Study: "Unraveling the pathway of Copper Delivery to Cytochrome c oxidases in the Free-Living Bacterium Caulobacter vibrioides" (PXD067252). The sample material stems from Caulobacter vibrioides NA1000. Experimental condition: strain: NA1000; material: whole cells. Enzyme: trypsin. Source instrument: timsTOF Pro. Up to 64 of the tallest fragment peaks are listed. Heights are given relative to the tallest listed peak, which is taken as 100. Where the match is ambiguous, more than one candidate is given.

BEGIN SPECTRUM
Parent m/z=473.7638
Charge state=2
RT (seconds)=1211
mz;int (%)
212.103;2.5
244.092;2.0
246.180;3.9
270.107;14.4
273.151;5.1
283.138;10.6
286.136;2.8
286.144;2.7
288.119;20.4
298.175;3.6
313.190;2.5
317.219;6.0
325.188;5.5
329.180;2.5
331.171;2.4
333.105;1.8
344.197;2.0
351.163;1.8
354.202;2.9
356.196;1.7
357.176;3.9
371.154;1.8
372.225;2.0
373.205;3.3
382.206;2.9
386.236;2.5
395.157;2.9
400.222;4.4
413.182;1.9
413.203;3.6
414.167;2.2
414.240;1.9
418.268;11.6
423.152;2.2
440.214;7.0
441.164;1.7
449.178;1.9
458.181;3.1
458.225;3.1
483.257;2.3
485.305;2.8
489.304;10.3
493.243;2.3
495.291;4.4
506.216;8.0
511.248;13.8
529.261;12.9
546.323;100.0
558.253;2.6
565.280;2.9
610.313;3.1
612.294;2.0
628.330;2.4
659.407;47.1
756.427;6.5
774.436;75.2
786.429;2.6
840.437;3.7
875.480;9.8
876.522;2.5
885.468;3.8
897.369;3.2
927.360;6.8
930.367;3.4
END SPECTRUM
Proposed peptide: ATDLGATAVK (almost certain, 99%)
Modified residues: none
Chemical formula: C40H71N11O15
Calculated mass: 945.5131 Da
Precursor mass error: -0.1 ppm
Bond coverage: 8 of 9
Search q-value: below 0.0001
Protein: Acetyl-CoA acetyltransferase (CCNA_00938, A0A0H3C4Z7)
Position in protein: 29-38
Observed mass: 945.513 Da
Residues whose order the peaks leave open: V9-K10
Peak annotations:
ion	m/z
y2+	246.18
b3-H2O+	270.11
b3+	288.12
y3+	317.22
internal DLGA	357.18
y4+	418.27
b5-H2O+	440.21
b5+	458.23
y5+	489.30
b6-H2O+	511.25
b6+	529.26
y6+	546.32
b7-H2O+	612.29
y7+	659.41
y8-H2O+	756.43
y8+	774.44
y9+	875.48